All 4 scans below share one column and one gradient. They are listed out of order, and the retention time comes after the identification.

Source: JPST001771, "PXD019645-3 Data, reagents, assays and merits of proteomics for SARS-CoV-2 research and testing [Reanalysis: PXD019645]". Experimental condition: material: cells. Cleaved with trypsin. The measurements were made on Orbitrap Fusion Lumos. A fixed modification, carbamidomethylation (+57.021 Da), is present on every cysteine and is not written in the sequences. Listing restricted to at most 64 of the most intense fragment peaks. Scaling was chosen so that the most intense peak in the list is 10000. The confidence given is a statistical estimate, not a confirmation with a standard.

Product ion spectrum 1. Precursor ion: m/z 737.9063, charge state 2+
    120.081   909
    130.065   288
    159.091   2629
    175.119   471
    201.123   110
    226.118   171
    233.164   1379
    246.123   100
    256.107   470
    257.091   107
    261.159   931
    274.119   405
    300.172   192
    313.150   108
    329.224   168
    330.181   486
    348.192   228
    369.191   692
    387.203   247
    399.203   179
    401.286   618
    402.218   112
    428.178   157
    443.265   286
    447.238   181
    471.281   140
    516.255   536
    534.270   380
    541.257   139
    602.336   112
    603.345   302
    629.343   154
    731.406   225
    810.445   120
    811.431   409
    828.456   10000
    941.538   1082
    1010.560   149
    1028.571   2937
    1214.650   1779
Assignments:
* 175.119 = y1
* 401.286 = y3
* 603.345 = y5
* 731.406 = y6
* 828.456 = y7
* 941.538 = y8
* 1028.571 = y9
* 1214.650 = y10
* 261.159 = b2
* 447.238 = b3
* 534.270 = b4
* 810.445 = y7-18
* 811.431 = y7-17
* 1010.560 = y9-18
* 516.255 = b4-18
* 629.343 = b5-18
* 233.164 = a2
* 201.123 = int(SL)
* 226.118 = int(PQ)
* 246.123 = int(WS-28)
* 256.107 = int(WS-18)
* 274.119 = int(WS)
* 300.172 = int(LW)
* 313.150 = int(PQS)
* 369.191 = int(LWS-18)
* 387.203 = int(LWS)
* 428.178 = int(PQSD)
* 541.257 = int(PQSDL)
* 120.081 = imm(F)
* 159.091 = imm(W)
Putative IDs:
1. FLWSLPQSDLLR: 99%
tR = 15.7 min

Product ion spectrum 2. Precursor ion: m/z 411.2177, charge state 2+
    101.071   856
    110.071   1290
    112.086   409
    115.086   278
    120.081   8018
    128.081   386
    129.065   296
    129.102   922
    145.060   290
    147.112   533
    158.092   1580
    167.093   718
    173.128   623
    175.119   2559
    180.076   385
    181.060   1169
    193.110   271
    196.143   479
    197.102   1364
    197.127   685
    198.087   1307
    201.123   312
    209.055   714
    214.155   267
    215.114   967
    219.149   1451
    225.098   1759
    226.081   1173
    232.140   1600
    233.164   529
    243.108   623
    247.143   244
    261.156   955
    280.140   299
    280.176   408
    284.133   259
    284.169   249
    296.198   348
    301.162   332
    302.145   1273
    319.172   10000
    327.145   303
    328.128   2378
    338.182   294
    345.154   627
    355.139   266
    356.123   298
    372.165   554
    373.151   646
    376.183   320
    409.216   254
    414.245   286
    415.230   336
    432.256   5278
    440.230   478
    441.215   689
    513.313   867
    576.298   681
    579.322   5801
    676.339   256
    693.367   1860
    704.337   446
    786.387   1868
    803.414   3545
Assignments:
* 175.119 = y1
* 232.140 = y2
* 319.172 = y3
* 432.256 = y4
* 579.322 = y5
* 693.367 = y6
* 243.108 = b2
* 158.092 = y1-17
* 301.162 = y3-18
* 302.145 = y3-17
* 414.245 = y4-18
* 415.230 = y4-17
* 676.339 = y6-17
* 338.182 = y6-18^2
* 225.098 = b2-18
* 226.081 = b2-17
* 372.165 = b3-18
* 373.151 = b3-17
* 101.071 = a1
* 215.114 = a2
* 145.060 = int(SG)
* 173.128 = int(LS-28)
* 201.123 = int(LS)
* 112.086 = imm(R-17)
* 120.081 = imm(F)
Putative IDs:
1. QNFLSGR: 99%
tR = 6.0 min

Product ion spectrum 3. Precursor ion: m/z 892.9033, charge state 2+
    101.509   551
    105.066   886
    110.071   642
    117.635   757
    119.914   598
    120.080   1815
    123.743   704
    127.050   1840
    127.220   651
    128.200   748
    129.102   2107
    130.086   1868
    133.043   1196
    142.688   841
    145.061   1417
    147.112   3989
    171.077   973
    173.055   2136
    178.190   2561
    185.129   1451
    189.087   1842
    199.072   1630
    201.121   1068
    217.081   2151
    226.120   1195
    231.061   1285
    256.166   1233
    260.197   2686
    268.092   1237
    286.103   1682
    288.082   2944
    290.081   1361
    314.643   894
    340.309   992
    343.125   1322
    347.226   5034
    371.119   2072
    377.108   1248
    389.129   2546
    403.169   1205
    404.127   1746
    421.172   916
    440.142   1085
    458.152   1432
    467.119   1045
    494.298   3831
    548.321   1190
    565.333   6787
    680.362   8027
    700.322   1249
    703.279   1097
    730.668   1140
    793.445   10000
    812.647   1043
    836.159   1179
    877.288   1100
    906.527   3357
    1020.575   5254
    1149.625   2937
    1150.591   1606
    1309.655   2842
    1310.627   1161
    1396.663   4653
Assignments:
* 147.112 = y1
* 260.197 = y2
* 347.226 = y3
* 494.298 = y4
* 565.333 = y5
* 680.362 = y6
* 793.445 = y7
* 906.527 = y8
* 1020.575 = y9
* 1149.625 = y10
* 1309.655 = y11
* 1396.663 = y12
* 173.055 = b2
* 288.082 = b3
* 389.129 = b4
* 129.102 = y1-18
* 130.086 = y1-17
* 371.119 = b4-18
* 458.152 = b5-18
* 145.061 = a2
* 171.077 = int(TS-18)
* 189.087 = int(TS)
* 199.072 = int(DT-18)
* 201.121 = int(SI)
* 217.081 = int(DT)
* 231.061 = int(DD)
* 290.081 = int(CE)
* 421.172 = int(DAFS)
* 120.080 = imm(F)
* 133.043 = imm(C(cam))
Putative IDs:
1. GDDTSCENLLDAFSIK: 99%
tR = 15.1 min

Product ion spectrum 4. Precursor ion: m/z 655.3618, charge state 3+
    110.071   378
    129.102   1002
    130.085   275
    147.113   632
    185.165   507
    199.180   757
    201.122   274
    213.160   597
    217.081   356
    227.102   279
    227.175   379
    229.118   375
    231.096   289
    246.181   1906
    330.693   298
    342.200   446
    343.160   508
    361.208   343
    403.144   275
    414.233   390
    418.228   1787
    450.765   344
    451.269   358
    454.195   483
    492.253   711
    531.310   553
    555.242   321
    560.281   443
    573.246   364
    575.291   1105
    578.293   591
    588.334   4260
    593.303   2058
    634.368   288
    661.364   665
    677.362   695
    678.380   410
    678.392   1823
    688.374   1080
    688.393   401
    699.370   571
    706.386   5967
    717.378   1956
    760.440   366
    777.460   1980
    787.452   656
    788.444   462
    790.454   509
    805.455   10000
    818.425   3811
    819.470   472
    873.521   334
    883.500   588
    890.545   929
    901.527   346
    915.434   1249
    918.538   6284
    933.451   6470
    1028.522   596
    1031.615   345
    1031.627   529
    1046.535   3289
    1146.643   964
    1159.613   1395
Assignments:
* 147.113 = y1
* 246.181 = y2
* 361.208 = y3
* 418.228 = y4
* 531.310 = y5
* 588.334 = y6
* 717.378 = y7
* 818.425 = y8
* 933.451 = y9
* 1046.535 = y10
* 1159.613 = y11
* 492.253 = b4
* 593.303 = b5
* 706.386 = b6
* 805.455 = b7
* 918.538 = b8
* 1031.627 = b9
* 1146.643 = b10
* 129.102 = y1-18
* 130.085 = y1-17
* 699.370 = y7-18
* 915.434 = y9-18
* 1028.522 = y10-18
* 575.291 = b5-18
* 688.374 = b6-18
* 787.452 = b7-18
* 450.765 = b8-18^2
* 678.392 = a6
* 777.460 = a7
* 890.545 = a8
* 185.165 = int(LV-28)
* 199.180 = int(LL-28)
* 201.122 = int(LD-28)
* 213.160 = int(LV)
* 217.081 = int(DT)
* 227.102 = int(PE)
* 227.175 = int(LL)
* 229.118 = int(LD)
* 231.096 = int(TE)
* 342.200 = int(LLD)
* 343.160 = int(GLGD)
* 403.144 = int(DTEG)
* 451.269 = int(HTLV)
* 578.293 = int(PEHTL)
* 677.362 = int(PEHTLV)
* 110.071 = imm(H)
Putative IDs:
1. KPEHTLVLLDTEGLGDVK: 99%
tR = 10.2 min